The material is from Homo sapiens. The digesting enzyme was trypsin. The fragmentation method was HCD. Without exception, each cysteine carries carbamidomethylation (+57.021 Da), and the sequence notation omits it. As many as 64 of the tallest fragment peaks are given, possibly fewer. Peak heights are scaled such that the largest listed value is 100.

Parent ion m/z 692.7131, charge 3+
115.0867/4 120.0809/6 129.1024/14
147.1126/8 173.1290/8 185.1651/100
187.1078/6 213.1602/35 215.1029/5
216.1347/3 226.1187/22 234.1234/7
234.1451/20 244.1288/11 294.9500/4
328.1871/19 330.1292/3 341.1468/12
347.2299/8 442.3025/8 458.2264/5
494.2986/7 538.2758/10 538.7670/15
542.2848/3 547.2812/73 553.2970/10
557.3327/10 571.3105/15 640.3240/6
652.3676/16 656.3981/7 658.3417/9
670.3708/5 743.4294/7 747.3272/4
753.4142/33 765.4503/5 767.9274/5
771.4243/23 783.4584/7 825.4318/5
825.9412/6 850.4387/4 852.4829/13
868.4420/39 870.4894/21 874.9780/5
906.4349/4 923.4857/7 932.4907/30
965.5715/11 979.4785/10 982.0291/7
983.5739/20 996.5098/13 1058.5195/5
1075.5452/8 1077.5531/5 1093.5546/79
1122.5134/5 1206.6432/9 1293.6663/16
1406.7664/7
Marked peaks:
147.11 y1 +K
234.15 y2 +S
347.23 y3 +I
494.30 y4 +F
652.37 y6 +GT
753.41 y7 +T
868.44 y8 +D
996.51 y9 +Q
1093.55 y10 +P
547.28 y10 2+
1206.64 y11 +L
1293.67 y12 +S
1406.77 y13 +L
767.93 y14 2+ +K
874.98 y16 2+ +VD
932.49 y17 2+ +D
982.03 y18 2+ +V
213.16 b2 +LV
328.19 b3 +D
542.28 b5 +VD
670.37 b6 +K
783.46 b7 +L
870.49 b8 +S
983.57 b9 +L
129.10 y1-H2O
216.13 y2-H2O
850.44 y8-H2O
979.48 y9-NH3
1075.55 y10-H2O
538.28 y10-H2O 2+
538.77 y10-NH3 2+
923.49 y17-H2O 2+
765.45 b7-H2O
852.48 b8-H2O
965.57 b9-H2O
185.17 a2
187.11 int. VD-CO
215.10 int. VD
226.12 int. PQ
244.13 int. DK
330.13 int. DVD
341.15 int. PQD
442.30 int. KLSL
458.23 int. DVDK
120.08 F immonium
ID: LVDVDKLSLPQDTGTFISK
Reliability: 99%
Molecular formula: C93H154N22O31
Calculated monoisotopic mass: 2075.1150 Da
Intensity explained: 84%
Backbone bonds with an ion: 16 of 18
Protein: E3 ubiquitin-protein ligase TRIM13 (TRIM13, O60858)
Location: 291-309
Organism: Homo sapiens
Neutral mass: 2075.117 Da
Order not fixed by the main ion series: V4-D5, G14-T15